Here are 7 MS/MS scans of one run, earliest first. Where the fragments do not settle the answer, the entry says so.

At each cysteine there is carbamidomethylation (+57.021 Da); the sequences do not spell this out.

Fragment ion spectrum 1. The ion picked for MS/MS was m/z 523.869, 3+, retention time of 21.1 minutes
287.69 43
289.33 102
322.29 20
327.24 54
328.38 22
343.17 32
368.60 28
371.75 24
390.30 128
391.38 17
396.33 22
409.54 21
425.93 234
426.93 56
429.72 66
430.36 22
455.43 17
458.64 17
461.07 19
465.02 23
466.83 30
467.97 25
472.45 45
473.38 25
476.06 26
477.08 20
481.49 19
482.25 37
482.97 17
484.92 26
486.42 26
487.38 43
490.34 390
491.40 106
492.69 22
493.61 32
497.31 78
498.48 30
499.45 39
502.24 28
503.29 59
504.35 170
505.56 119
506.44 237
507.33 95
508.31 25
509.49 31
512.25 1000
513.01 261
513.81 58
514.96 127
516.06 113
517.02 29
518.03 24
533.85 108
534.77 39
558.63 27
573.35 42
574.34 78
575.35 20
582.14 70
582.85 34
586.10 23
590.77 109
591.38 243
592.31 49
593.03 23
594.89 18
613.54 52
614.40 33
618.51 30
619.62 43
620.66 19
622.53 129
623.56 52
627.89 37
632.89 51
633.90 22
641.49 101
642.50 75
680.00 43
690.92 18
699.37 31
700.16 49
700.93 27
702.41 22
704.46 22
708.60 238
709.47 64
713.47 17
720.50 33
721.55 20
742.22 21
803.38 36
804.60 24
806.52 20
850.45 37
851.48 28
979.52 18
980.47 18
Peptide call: GPGDGAEEDESNTGGR + a sodium ion in place of a proton (+21.982 Da) (site open)
Confidence in the match: strong, 90%
Precursor neutral mass: 1568.585 Da
Ion assignments:
| m/z | ion |
|---|---|
| 289.33 | y3 |
| 327.24 | b4 |
| 390.30 | y4 |
| 391.38 | y4 M+1 |
| 425.93 | b9^2 |
| 490.34 | b10^2 |
| 504.35 | y5 |
| 533.85 | b11^2 |
| 590.77 | b12^2 |
| 591.38 | y6 |
| 592.31 | y6 M+1 |
| 622.53 | y12^2 |
| 641.49 | b13^2 |
| 708.60 | y14^2 |
| 720.50 | y7 |
| 721.55 | y7 M+1 |
| 850.45 | b9 |

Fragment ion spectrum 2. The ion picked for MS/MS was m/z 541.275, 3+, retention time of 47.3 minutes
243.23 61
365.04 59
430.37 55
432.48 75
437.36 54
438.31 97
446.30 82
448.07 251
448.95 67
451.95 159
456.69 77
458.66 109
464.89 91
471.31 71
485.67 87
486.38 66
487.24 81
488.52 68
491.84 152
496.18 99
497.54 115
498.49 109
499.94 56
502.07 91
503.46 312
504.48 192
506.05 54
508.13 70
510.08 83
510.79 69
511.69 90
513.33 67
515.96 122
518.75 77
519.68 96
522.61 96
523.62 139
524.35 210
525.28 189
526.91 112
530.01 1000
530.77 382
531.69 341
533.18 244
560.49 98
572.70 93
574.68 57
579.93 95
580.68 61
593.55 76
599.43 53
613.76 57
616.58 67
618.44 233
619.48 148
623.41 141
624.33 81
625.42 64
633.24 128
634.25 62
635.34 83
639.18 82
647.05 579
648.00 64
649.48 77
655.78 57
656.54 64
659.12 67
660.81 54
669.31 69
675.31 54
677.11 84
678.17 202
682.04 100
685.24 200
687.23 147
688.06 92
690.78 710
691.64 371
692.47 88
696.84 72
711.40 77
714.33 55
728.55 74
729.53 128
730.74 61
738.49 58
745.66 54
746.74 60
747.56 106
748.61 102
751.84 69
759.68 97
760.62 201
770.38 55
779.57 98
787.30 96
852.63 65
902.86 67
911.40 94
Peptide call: NQDKLEFEDGSVLK
Confidence in the match: very strong, 99%
Formula: C70H112N18O26
Theoretical neutral mass: 1620.7995 Da
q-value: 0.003
Precursor neutral mass: 1620.803 Da
Ion assignments:
| m/z | ion |
|---|---|
| 438.31 | b7^2 |
| 446.30 | y4 |
| 448.07 | y8^2 |
| 599.43 | b5 |
| 618.44 | y6 |
| 690.78 | y12^2 |
| 738.49 | b13^2 |
| 747.56 | y7 |

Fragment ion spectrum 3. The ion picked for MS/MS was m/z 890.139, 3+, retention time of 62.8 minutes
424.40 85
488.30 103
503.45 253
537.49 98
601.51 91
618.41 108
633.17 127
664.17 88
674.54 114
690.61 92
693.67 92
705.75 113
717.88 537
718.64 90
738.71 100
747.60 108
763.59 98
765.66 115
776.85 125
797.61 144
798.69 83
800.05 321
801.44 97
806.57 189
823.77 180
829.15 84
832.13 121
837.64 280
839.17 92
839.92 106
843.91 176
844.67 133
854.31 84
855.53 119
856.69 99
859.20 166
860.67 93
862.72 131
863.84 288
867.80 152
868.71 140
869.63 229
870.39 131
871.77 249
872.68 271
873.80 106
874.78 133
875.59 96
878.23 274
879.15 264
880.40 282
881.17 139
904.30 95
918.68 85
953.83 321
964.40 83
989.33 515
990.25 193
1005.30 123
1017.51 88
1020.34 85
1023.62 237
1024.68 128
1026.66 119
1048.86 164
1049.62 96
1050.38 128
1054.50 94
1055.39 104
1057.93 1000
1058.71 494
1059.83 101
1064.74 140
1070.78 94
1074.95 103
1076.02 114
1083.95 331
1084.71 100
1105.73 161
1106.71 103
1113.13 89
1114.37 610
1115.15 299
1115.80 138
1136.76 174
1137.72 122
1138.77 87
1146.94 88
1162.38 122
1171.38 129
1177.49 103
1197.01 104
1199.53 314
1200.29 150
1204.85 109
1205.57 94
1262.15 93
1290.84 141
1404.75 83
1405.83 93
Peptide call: GTIGLIHAVANNQDKLEFEDGSVLK
Confidence in the match: very strong, 99%
Formula: C117H190N32O39
Theoretical neutral mass: 2667.3868 Da
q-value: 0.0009
Precursor neutral mass: 2667.395 Da
Ion assignments:
| m/z | ion |
|---|---|
| 424.40 | b5-18 |
| 503.45 | y5 |
| 537.49 | b6-18 |
| 618.41 | y6 |
| 674.54 | b7-18 |
| 690.61 | y12^2 |
| 747.60 | y7 |
| 763.59 | b8 |
| 800.05 | y22^3 |
| 823.77 | b16^2 |
| 862.72 | b9 |
| 904.30 | y16^2 |
| 953.83 | y17^2 |
| 989.33 | y18^2 |
| 1023.62 | y9 |
| 1024.68 | y9 M+1 |
| 1057.93 | y19^2 |
| 1083.95 | b20^2 |
| 1114.37 | y20^2 |
| 1136.76 | y10 |
| 1137.72 | y10 M+1 |
| 1199.53 | y22^2 |
| 1404.75 | b14 |

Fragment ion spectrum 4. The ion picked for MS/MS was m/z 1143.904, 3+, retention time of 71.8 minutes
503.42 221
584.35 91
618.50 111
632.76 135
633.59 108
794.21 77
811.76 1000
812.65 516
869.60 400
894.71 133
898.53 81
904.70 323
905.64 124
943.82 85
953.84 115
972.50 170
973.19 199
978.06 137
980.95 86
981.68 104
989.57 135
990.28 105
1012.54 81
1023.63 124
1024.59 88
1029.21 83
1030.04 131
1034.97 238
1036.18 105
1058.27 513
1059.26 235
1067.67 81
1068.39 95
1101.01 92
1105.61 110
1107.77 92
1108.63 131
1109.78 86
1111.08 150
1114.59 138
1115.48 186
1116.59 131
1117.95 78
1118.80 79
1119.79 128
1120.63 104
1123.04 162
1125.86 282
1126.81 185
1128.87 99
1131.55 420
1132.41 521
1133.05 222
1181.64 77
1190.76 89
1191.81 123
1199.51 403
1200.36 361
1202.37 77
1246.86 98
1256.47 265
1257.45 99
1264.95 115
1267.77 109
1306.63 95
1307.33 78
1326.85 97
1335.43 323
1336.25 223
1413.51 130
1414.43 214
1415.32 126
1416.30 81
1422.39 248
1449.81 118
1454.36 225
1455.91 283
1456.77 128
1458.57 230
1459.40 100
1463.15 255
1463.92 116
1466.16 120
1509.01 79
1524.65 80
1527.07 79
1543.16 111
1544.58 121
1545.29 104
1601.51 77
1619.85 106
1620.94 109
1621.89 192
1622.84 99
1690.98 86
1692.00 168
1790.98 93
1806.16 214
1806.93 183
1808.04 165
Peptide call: QTIGNSCGTIGLIHAVAN[+0.9840]NQDKLEFEDGSVLK
Confidence in the match: moderate, 75%
Next best: QTIGNSCGTIGLIHAVANNQ[+0.9840]DKLEFEDGSVLK, very weak, 10%; QTIGNSCGTIGLIHAVANN[+0.9840]QDKLEFEDGSVLK, very weak, 10%
Localization is not certain.
Precursor neutral mass: 3428.690 Da
Ion assignments (best match):
| m/z | ion |
|---|---|
| 503.42 | y5 |
| 584.35 | b6-17 |
| 618.50 | y6 |
| 794.21 | y22-18^3 |
| 811.76 | b16^2 or y14^2 |
| 904.70 | y16^2 |
| 989.57 | y18^2 |
| 1023.63 | y9 |
| 1024.59 | y9 M+1 |
| 1030.04 | y29^3 |
| 1058.27 | y19^2 |
| 1114.59 | y20^2 |
| 1118.80 | y10-18 |
| 1199.51 | y22^2 |
| 1202.37 | b12 |
| 1256.47 | y23^2 |
| 1306.63 | y24^2 |
| 1335.43 | y25^2 |
| 1527.07 | b29-18^2 |
| 1544.58 | y29^2 |
| 1621.89 | y14 |

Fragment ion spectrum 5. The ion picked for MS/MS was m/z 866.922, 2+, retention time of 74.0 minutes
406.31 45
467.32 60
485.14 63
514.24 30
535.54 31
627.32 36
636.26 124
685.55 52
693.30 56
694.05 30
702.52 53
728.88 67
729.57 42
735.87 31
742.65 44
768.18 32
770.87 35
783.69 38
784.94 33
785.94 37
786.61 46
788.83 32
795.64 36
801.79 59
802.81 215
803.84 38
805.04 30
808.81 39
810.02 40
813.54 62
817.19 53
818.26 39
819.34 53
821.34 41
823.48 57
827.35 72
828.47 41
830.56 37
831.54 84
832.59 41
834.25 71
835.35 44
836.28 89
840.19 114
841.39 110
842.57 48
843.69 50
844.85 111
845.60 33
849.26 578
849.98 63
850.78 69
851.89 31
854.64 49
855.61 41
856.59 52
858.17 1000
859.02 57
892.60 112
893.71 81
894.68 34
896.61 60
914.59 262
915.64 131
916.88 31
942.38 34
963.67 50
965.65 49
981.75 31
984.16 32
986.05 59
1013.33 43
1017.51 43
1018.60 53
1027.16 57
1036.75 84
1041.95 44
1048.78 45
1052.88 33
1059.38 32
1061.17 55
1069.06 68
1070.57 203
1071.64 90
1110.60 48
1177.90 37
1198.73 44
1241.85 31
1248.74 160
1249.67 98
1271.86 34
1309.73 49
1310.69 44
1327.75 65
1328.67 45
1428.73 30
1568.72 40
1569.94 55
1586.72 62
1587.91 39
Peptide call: EFADSLGVPFLETSAK + a sodium ion in place of a proton (+21.982 Da) (site open)
Confidence in the match: strong, 90%
Precursor neutral mass: 1731.829 Da
Ion assignments:
| m/z | ion |
|---|---|
| 406.31 | y4 |
| 467.32 | b4-18 |
| 485.14 | b4 |
| 535.54 | y5 |
| 795.64 | y7 |
| 802.81 | y15^2 |
| 823.48 | b8-18 |
| 858.17 | p-18^2 |
| 892.60 | y8 |
| 893.71 | y8 M+1 |
| 1048.78 | y10 |
| 1198.73 | b11 |
| 1248.74 | y12 |
| 1249.67 | y12 M+1 |
| 1309.73 | b12-18 |
| 1310.69 | b12-18 M+1 |
| 1327.75 | b12 |
| 1328.67 | b12 M+1 |
| 1428.73 | b13 |
| 1568.72 | b15-18 |

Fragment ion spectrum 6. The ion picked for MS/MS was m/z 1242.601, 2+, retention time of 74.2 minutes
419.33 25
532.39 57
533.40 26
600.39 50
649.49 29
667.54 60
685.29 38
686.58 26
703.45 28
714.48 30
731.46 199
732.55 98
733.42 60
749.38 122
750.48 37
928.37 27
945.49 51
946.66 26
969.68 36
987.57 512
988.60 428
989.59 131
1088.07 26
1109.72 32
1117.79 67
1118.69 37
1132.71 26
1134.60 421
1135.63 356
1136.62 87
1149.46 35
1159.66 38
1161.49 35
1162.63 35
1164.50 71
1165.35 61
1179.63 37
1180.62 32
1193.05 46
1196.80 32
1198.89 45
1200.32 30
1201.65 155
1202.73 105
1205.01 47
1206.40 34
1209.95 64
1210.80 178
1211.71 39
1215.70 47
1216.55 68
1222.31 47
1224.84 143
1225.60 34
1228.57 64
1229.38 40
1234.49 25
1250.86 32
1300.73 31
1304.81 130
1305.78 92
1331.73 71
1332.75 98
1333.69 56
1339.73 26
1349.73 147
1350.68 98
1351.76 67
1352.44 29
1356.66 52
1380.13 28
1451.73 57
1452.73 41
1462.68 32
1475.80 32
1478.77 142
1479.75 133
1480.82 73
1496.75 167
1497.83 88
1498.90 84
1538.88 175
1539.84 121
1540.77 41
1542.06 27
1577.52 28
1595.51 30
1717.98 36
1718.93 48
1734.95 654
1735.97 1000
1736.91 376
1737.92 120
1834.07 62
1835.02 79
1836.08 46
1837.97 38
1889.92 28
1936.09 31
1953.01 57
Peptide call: GVGM[+15.9949]GMTVPVSFAVFPN[+0.9840]EDGSLQK
Confidence in the match: moderate, 80%
Next best: GVGMGM[+15.9949]TVPVSFAVFPNEDGSLQK isolated at M+1, very weak, 5%; something unlisted, very weak, 15%
Precursor neutral mass: 2483.187 Da
Ion assignments (best match):
| m/z | ion |
|---|---|
| 532.39 | y5 |
| 533.40 | y5 M+1 |
| 731.46 | b8-18 |
| 732.55 | b8-18 M+1 |
| 749.38 | b8 |
| 750.48 | b8 M+1 |
| 945.49 | b10 |
| 946.66 | b10 M+1 |
| 1135.63 | y10 |
| 1136.62 | y10 M+1 |
| 1179.63 | b12 |
| 1180.62 | b12 M+1 |
| 1331.73 | b14-18 |
| 1332.75 | b14-17 |
| 1333.69 | b14-17 M+1 |
| 1349.73 | b14 |
| 1350.68 | b14 M+1 |
| 1478.77 | b15-18 |
| 1479.75 | b15-18 M+1 |
| 1496.75 | b15 |
| 1497.83 | b15 M+1 |
| 1539.84 | y14 |
| 1540.77 | y14 M+1 |
| 1717.98 | y16-18 |
| 1718.93 | y16-17 |
| 1735.97 | y16 |
| 1736.91 | y16 M+1 |
| 1835.02 | y17 |
| 1836.08 | y17 M+1 |
| 1837.97 | b18 |
| 1936.09 | y18 |
| 1953.01 | b19 |

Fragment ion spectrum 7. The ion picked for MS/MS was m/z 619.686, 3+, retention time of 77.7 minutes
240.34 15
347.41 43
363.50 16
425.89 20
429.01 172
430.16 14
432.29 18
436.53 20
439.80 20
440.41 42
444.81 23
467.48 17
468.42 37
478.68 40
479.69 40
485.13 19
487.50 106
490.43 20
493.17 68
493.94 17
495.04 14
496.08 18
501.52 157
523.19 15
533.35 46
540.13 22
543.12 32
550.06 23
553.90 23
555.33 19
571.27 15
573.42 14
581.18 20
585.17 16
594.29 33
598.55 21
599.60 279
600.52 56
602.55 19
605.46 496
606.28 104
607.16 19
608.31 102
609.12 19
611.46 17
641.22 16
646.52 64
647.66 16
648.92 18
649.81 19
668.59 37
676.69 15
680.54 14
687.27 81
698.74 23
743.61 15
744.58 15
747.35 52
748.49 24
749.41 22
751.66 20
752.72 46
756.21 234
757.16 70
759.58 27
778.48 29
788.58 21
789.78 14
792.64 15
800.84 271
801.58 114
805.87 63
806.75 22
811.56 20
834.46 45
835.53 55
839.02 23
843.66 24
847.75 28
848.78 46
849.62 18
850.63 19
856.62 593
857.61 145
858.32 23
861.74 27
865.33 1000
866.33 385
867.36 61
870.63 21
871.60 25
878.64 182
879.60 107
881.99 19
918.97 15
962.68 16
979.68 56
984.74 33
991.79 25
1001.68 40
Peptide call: unknown
Precursor neutral mass: 1856.036 Da

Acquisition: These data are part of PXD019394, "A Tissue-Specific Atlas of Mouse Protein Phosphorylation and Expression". The sample derives from Mus musculus. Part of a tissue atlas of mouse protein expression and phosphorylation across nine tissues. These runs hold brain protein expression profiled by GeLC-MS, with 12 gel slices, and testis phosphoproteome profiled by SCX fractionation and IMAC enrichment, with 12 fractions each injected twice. The sample: run type: fraction series; material: brain; extract: whole proteome, in-gel tryptic digest; fraction: 11. Peptides were generated by digestion with trypsin. Note that the data were acquired on LTQ Orbitrap with CID fragmentation. Fragments were measured at unit resolution, so match them within 0.5 m/z.